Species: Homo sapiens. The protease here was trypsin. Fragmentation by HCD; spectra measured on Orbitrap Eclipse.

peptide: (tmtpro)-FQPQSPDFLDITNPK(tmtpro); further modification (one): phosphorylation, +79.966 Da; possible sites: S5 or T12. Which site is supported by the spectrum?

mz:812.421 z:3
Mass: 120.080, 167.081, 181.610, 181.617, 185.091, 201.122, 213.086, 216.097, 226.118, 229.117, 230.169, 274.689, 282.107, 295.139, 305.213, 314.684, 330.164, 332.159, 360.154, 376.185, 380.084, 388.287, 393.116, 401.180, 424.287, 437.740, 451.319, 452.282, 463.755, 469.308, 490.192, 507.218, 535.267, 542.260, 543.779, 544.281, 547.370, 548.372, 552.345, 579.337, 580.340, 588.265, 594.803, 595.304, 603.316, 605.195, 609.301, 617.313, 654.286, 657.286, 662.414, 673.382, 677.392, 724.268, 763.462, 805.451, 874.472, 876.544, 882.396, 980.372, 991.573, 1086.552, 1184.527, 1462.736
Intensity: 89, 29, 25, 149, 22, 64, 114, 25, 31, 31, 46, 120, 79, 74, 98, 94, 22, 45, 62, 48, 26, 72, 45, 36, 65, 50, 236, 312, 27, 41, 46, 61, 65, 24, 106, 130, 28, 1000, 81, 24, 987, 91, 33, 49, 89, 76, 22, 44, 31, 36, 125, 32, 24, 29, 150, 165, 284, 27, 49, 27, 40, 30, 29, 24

y4 at 763.462, y6 at 991.573 and b7 at 1184.527 can be matched with the modification on S5, but not with it on T12. S5 bears the modification, and the peptide is (tmtpro)-FQPQS(ph)PDFLDITNPK(tmtpro).

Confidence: 99%
Interpreted peaks:
| m/z | ion |
|---|---|
| 120.080 | imm. F |
| 185.091 | internal-PD-28 |
| 201.122 | internal-LD-28 |
| 213.086 | internal-PD |
| 216.097 | internal-TN |
| 226.118 | internal-QP |
| 229.117 | internal-LD |
| 274.689 | y2^2 |
| 305.213 | tag ion |
| 330.164 | internal-DIT |
| 360.154 | internal-PDF |
| 376.185 | internal-DFL |
| 380.084 | internal-S(ph)PD |
| 393.116 | internal-PQS(ph) |
| 424.287 | a1 |
| 451.319 | y1 |
| 452.282 | b1 |
| 548.372 | y2 |
| 552.345 | a2 |
| 580.340 | b2 |
| 588.265 | internal-PDFLD |
| 605.195 | internal-PQS(ph)PD |
| 662.414 | y3 |
| 677.392 | b3 |
| 763.462 | y4 |
| 805.451 | b4 |
| 874.472 | b5-98 |
| 876.544 | y5 |
| 991.573 | y6 |
| 1086.552 | b7-98 |
| 1184.527 | b7 |